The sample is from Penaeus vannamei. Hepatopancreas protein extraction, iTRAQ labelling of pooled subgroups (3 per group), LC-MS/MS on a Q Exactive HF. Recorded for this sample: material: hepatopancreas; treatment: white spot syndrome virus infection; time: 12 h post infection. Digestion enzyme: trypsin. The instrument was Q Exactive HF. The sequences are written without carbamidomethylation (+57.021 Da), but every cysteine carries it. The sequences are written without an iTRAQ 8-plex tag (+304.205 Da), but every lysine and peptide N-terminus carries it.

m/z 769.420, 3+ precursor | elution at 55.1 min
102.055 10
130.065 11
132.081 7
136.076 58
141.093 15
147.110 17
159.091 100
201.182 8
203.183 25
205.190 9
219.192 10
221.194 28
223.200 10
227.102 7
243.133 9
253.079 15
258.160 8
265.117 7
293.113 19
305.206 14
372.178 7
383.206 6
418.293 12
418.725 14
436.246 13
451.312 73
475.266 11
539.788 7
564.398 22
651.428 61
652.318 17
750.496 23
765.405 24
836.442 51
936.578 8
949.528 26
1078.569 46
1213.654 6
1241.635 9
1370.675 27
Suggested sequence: MSELALEYEWVSIK
Confidence in the match: 99%
Modified residues: only the fixed ones; Molecular formula: C92[13C]14H168N22[15N]2O30S; Bonds covered: 12 of 13; Organism: Penaeus vannamei; Cleavage: one end was not made by the enzyme; Residues whose order the peaks leave open: S2-E3
Assignments: 159.091 W immonium, 451.312 y(1), 651.428 y(3), 136.076 Y immonium, 836.442 b(5), 1078.569 b(7), 1370.675 b(9), 949.528 b(6), 765.405 b(4), 750.496 y(4), 564.398 y(2), 293.113 EY internal, 652.318 b(3), 436.246 b(1), 102.055 E immonium, 1241.635 b(8), 243.133 EL internal, 936.578 y(5), 265.117 EY-CO internal